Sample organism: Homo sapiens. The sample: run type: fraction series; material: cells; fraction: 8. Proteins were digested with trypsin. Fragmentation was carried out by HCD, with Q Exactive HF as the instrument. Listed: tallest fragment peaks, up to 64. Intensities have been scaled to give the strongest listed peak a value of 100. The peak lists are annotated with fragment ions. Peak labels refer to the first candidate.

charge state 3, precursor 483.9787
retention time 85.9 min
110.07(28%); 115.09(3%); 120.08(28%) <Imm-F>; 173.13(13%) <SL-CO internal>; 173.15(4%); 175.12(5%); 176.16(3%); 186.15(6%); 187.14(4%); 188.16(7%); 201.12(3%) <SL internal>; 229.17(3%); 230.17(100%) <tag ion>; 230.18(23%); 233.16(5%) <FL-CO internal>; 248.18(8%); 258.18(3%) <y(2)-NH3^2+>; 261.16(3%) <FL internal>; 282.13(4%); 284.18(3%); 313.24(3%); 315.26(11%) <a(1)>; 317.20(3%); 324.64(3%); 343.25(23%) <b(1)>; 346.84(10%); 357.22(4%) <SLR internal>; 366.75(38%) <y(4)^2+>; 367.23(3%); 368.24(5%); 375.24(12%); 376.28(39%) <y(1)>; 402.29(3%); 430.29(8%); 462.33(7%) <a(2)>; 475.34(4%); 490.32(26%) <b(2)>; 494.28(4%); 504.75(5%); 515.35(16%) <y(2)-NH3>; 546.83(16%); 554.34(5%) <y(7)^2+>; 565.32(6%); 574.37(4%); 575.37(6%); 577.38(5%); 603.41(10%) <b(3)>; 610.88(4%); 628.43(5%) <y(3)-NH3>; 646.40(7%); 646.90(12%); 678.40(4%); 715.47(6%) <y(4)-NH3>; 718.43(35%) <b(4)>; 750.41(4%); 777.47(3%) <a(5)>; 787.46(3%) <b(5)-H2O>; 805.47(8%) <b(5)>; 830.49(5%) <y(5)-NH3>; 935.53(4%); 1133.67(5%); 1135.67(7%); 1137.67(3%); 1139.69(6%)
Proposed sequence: [TMT6plex]-LFLDSLRK[TMT6plex]
Probability correct: 0.99
Mods: a TMT 6/10/11-plex tag on the N-terminus and a TMT 6/10/11-plex tag on K8
Elemental formula: C62[13C]8H118N14[15N]2O16
Explained intensity: 61%
Bonds covered: 6 of 7
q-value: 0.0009
Protein match: Neurofibromin (NF1, P21359)
Position in protein: 298-305
Stretches of unproven order: L6-R7